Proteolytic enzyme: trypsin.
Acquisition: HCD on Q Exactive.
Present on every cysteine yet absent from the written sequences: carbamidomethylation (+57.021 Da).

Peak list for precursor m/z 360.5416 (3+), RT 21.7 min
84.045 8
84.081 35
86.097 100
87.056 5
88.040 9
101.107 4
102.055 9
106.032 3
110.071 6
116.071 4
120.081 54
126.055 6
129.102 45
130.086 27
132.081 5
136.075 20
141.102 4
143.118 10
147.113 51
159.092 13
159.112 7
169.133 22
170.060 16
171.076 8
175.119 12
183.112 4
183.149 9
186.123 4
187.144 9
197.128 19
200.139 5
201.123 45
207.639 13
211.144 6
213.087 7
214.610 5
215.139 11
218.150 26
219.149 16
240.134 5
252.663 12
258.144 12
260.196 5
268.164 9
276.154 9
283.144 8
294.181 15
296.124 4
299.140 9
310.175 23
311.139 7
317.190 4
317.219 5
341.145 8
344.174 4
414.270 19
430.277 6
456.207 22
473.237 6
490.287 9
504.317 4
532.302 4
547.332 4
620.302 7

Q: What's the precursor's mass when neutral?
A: 1078.603 Da, calculated as (m/z − 1.00728) × 3.

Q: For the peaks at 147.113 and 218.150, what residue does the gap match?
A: Gap: 71.037 | Match: alanine (A) | Residue mass: 71.037

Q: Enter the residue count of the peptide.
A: The peptide is 10 residues long.

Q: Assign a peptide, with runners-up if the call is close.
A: DKDPPIPVAK - 99%

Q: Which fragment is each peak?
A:
- imm. K-NH3, 84.08
- imm. L/I, 86.10
- a1+, 88.04
- imm. K, 101.11
- y1-H2O+, 129.10
- y1-NH3+, 130.09
- y1+, 147.11
- y3++, 159.11
- b3-H2O++, 171.08
- y2-H2O+, 200.14
- y2-NH3+, 201.12
- y4++, 207.64
- y2+, 218.15
- PVA internal, 268.16
- y3+, 317.22
- b3-H2O+, 341.15
- y4+, 414.27
- b4+, 456.21
- PPIPV internal, 504.32

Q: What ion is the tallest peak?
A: m/z 86.097, ion imm. L/I, the immonium ion of leucine or isoleucine.

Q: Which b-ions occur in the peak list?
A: b4.

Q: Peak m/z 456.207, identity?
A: Peak at m/z 456.207, assigned b4+: the first 4 residues (DKDP), charge 1+.